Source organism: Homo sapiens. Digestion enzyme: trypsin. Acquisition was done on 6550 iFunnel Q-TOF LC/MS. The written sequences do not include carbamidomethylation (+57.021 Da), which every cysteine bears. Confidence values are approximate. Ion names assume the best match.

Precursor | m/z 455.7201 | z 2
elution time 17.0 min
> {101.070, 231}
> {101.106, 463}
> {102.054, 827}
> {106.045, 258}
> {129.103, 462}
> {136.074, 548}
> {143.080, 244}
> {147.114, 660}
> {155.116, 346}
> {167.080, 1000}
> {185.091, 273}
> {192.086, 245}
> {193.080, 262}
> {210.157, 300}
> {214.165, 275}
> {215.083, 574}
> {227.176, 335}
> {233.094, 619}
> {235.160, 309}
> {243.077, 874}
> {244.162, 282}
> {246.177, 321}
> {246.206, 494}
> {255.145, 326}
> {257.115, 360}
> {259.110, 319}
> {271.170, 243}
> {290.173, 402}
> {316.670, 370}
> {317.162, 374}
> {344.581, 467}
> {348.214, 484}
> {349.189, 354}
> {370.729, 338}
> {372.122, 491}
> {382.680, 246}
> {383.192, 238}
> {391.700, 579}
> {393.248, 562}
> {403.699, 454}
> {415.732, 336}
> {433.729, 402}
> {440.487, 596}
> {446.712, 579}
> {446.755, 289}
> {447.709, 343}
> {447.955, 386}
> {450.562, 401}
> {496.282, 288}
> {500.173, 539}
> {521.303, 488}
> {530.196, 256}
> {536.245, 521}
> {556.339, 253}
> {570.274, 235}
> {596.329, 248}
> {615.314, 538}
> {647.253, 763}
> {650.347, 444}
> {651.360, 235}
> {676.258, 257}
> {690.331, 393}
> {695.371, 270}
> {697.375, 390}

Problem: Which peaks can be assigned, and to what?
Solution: 101.070 Q immonium; 101.106 K immonium; 102.054 a(1); 129.103 y(1)-H2O; 147.114 y(1); 233.094 a(2); 243.077 b(2)-H2O; 246.177 y(2); 316.670 y(5)-H2O++; 317.162 y(5)-NH3++; 372.122 b(3)-H2O; 382.680 y(6)-NH3++; 393.248 y(3); 446.712 precursor-H2O++; 500.173 b(4)-H2O; 521.303 y(4); 647.253 b(5)-H2O; 650.347 y(5)

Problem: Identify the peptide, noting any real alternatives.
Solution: EMEQFVK
Certainty: almost certain, 99%

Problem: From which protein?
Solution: Testin (TES, Q9UGI8), residues 174 to 180.